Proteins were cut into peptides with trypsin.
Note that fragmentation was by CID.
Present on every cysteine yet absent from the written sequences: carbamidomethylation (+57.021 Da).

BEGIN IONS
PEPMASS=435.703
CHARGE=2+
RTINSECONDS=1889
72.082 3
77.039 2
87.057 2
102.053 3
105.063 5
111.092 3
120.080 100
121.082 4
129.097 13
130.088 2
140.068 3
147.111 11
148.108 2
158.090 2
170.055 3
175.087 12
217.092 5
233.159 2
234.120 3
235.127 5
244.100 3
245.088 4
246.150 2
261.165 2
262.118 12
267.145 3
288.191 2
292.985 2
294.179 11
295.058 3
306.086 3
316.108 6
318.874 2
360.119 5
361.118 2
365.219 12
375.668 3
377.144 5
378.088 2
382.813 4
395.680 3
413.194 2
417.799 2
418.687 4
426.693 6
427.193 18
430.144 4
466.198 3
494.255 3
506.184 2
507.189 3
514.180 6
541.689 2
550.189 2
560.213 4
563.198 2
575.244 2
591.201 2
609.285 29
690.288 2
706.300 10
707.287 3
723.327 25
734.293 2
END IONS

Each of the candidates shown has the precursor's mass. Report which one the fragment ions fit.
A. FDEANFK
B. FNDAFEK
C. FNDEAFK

Best fit: C
Matched ions (b and y): 3 for A, 6 for B and 9 for C.

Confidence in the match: 0.99
Annotation: 102.05: Imm-E, 120.08: Imm-F, 121.08: Imm-F isotope, 130.09: y1-NH3, 147.11: y1, 234.12: a2, 245.09: b2-NH3, 262.12: b2, 294.18: y2, 360.12: b3-NH3, 365.22: y3, 377.14: b3, 426.69: prec-H2O++, 427.19: prec-NH3++, 494.26: y4, 506.18: b4, 609.29: y5, 706.30: y6-NH3, 723.33: y6